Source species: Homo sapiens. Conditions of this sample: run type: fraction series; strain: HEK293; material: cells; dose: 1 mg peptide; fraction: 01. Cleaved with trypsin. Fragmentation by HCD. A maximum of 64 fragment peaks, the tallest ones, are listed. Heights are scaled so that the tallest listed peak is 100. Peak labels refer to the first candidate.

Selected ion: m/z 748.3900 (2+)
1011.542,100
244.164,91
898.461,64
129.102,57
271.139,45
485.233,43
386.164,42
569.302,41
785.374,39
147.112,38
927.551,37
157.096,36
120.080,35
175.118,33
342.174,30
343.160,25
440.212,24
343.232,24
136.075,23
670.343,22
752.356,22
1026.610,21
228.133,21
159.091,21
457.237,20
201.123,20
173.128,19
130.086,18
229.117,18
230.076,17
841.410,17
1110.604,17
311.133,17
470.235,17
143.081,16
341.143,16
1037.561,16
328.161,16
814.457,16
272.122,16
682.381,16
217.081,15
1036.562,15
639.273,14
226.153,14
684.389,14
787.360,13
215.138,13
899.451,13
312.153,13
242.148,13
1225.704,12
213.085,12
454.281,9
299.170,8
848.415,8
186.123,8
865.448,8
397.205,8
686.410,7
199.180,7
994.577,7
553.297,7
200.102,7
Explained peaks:
* 147.112 = y1
* 670.343 = y6
* 785.374 = y7
* 898.461 = y8
* 1011.542 = y9
* 1110.604 = y10
* 157.096 = b1
* 272.122 = b2
* 386.164 = b3
* 485.233 = b4
* 130.086 = y1-NH3
* 129.102 = a1
* 457.237 = a4
First choice: (+43.01)-LDNVLLDSEGHIK
Assignment confidence: 0.99
Competing matches: n/a
Monoisotopic mass: 1494.7678 Da | Precursor error: -1.6 ppm | Protein match: Protein kinase C iota type (PRKCI, P41743) | Position in protein: 381-393 | Organism: Homo sapiens | Stretches of unproven order: S8-I12